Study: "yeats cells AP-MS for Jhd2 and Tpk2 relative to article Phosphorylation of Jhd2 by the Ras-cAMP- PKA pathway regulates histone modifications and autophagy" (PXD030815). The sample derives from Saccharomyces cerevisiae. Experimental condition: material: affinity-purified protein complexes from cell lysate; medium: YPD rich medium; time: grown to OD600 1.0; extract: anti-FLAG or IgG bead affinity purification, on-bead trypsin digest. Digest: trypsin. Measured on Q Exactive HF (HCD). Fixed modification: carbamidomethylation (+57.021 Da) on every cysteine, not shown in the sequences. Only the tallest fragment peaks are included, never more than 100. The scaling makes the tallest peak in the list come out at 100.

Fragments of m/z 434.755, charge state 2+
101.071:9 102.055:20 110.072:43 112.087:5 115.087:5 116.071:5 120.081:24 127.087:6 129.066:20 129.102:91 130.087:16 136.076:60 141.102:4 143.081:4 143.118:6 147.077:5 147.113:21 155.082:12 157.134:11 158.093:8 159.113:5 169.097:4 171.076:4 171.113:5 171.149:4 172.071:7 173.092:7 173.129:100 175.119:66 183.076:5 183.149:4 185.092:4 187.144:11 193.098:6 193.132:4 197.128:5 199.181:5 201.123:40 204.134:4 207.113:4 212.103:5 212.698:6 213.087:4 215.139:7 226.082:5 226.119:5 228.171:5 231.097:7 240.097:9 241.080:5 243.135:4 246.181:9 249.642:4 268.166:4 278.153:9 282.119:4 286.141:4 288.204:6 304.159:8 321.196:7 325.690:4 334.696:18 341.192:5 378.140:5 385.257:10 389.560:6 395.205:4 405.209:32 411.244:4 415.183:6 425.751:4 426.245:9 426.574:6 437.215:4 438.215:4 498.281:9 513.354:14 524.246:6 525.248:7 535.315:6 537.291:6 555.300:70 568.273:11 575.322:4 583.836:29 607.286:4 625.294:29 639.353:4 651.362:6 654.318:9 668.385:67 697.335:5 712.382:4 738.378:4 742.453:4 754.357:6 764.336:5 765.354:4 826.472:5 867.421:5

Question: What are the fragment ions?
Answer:
175.119  y1
411.244  y3
498.281  y4
249.642  y4^2
555.300  y5
278.153  y5^2
668.385  y6
334.696  y6^2
201.123  b2
158.093  y1-NH3
537.291  y5-H2O
651.362  y6-NH3
325.690  y6-H2O^2
173.129  a2
425.751  prec-H2O^2
426.245  prec-NH3^2
282.119  internal GSH
395.205  internal LGSH
110.072  immonium H
112.087  immonium R-NH3

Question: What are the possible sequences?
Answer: SLLGSHVR, 0.98

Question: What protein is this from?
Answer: V-type proton ATPase catalytic subunit A (VMA1, P17255), residues 448 to 455.

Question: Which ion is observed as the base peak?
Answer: The peak at m/z 173.129 is the ion a2, which here means the first 2 residues (SL), charge 1+, minus CO.